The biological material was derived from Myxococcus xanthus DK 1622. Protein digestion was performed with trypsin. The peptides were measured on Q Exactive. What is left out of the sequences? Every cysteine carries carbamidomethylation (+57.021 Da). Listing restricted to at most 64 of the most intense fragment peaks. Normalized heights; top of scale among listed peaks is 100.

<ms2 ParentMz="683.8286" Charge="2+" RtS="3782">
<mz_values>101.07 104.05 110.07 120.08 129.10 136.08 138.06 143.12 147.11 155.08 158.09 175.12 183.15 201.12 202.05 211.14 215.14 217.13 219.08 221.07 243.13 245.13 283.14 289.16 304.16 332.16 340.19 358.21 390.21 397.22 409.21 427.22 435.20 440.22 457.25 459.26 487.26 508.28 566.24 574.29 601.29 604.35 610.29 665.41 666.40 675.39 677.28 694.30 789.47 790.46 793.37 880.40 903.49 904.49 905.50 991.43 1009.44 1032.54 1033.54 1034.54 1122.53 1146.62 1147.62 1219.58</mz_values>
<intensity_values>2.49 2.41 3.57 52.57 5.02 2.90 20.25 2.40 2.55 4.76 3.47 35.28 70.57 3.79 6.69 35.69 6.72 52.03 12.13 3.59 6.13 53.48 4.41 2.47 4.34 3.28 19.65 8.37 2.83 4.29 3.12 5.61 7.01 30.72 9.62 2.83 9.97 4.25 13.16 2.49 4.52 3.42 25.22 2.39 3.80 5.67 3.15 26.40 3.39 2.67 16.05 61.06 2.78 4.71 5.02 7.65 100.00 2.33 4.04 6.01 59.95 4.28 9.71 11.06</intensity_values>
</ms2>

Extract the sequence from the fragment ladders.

The precursor at m/z 683.8286 with charge 2+ has a neutral mass of 1365.643 Da.

Series: y; read from: C-terminus; start: water plus a proton (19.018):
y1 175.12: +156.10 = R
y2 304.16: +129.04 = E
y3 435.20: +131.04 = M
y4 566.24: +131.04 = M
y5 694.30: +128.06 = Q
y6 793.37: +99.07 = V
y7 880.40: +87.03 = S
y8 1009.44: +129.04 = E
y9 1122.53: +113.09 = L/I
y10 1219.58: +97.05 = P
Interval from the last y ion to the full peptide (MH+): 147.07 = F

b ions in order from the N-terminus, measured from a proton (1.007):
b2 245.13: +244.12 = a gap (could be F + P, or L/I + M, in either order)
b3 358.21: +113.08 = L/I
b4 487.26: +129.05 = E
b5 574.29: +87.03 = S

The matched peptide is FPIESVQMMER, calculated mass 1365.642 Da. The masses do not tell L from I, so that choice is not read from the ladders.

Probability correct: 99%
Peak labels:
ion	m/z
y(8)	1009.44
int. PI-CO	183.15
y(7)	880.40
y(9)	1122.53
b(2)	245.13
F immonium	120.08
a(2)	217.13
int. PI	211.14
y(1)	175.12
y(5)	694.30
y(10)(2+)	610.29
int. PIE	340.19
y(6)	793.37
y(4)	566.24
y(10)	1219.58
b(4)	487.26
b(3)	358.21
y(8)-H2O	991.43
y(3)	435.20
int. IE-CO	215.14
int. IE	243.13
int. PIES	427.22
y(10)-H2O(2+)	601.29
y(2)	304.16
y(1)-NH3	158.09
y(5)-NH3	677.28
a(4)	459.26
b(5)	574.29
Q immonium	101.07
M immonium	104.05
Likely interfering peptide: AM(+15.99)LEDIATLTGGR [z=2] - b(2) 219.08, y(3) 289.16, b(3) 332.16, y(4) 390.21, y(9) 903.49, y(10) 1032.54